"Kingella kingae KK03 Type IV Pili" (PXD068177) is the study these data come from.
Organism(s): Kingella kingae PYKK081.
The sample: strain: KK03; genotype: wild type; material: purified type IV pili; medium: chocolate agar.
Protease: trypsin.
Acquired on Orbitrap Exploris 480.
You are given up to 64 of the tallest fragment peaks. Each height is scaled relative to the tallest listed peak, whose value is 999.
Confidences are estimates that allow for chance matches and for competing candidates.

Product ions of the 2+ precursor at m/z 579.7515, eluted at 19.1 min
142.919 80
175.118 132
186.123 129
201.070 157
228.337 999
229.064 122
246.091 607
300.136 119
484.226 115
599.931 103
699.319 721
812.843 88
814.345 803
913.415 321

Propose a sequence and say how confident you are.
1. MNVDGSAGHDR (prob. 85%)
2. MNVDGGTGHDR (prob. 5%)

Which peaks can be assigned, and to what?
814.345 y8
699.319 y7
246.091 b2
913.415 y9
175.118 y1
229.064 b2-NH3
484.226 y4

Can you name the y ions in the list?
y1, y4, y7, y8 and y9.

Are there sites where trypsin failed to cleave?
None present.

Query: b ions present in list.
b2.

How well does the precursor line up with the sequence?
With a calculated m/z of 579.7515, the error comes to +0.1 ppm.